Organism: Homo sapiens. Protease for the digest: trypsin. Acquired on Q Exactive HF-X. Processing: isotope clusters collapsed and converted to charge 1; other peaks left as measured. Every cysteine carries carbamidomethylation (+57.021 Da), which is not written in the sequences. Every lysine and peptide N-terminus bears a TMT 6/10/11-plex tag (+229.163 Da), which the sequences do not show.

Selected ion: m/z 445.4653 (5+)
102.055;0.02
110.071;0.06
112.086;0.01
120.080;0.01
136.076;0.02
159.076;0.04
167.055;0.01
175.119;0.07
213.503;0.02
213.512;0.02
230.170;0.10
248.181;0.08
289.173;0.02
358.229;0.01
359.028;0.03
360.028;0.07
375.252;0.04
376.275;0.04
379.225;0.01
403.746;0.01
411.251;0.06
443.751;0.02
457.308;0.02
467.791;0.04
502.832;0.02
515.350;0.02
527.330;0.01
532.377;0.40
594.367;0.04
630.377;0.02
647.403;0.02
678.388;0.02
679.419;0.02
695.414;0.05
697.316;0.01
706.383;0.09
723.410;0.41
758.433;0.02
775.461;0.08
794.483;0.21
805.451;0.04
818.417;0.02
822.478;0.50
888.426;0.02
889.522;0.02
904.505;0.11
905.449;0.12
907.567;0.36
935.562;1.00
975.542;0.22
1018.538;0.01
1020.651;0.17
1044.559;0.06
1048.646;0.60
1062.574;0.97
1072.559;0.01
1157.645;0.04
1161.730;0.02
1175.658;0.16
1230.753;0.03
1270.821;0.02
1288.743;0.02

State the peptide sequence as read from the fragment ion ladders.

Precursor neutral mass is 2222.290 Da (m/z 445.4653, charge state 5+).

Reading from the C-terminal end, the y series starts at water plus a proton (19.018):
y1 175.119: +156.101 = R
y2 532.377: +357.258 = K(+229.16)
y3 647.403: +115.026 = D
y4 775.461: +128.058 = Q
y5 904.505: +129.044 = E
y6 975.542: +71.037 = A
y7 1062.574: +87.032 = S
y8 1175.658: +113.084 = L/I
y9 1288.743: +113.085 = L/I
From: last y ion; to: whole peptide (MH+); difference: 934.55 = a stretch that the mass alone does not identify

Here is the b series, read from the N-terminus and starting from a proton (1.007):
b2 457.308: +456.301 = a gap (could be A + R, or L/I + N, or Q + V, after taking off the terminal +229.16, in either order)
b3 594.367: +137.059 = H
b4 723.410: +129.043 = E
b5 822.478: +99.068 = V
b6 935.562: +113.084 = L/I
b7 1048.646: +113.084 = L/I
b8 1161.730: +113.084 = L/I

That gives {456.301}HEVLLLSAEQDKR; these steps do not settle the rest. L = Leu or Ile.

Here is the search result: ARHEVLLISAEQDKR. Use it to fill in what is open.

456.301 = [+229.1629]-AR (calculated 456.301)
Whole peptide: calculated 2222.290 Da, measured 2222.290.

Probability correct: 0.99
Labelled peaks: 935.562 = b6, 1062.574 = y7, 1048.646 = b7, 822.478 = b5, 723.410 = b4, 532.377 = y2, 907.567 = a6, 975.542 = y6, 794.483 = a5, 1020.651 = a7, 1175.658 = y8, 904.505 = y5, 230.170 = tag ion, 706.383 = b4-17, 775.461 = y4, 175.119 = y1, 110.071 = immonium H, 1044.559 = y7-18, 695.414 = a4, 805.451 = b5-17, 1157.645 = y8-18, 594.367 = b3, 159.076 = int. SA, 1230.753 = b9-18, 1161.730 = b8, 630.377 = y3-17, 1288.743 = y9, 457.308 = b2, 102.055 = immonium E, 647.403 = y3, 289.173 = b3-17^2, 443.751 = y5-18^2, 758.433 = y4-17, 515.350 = y2-17, 112.086 = immonium R-17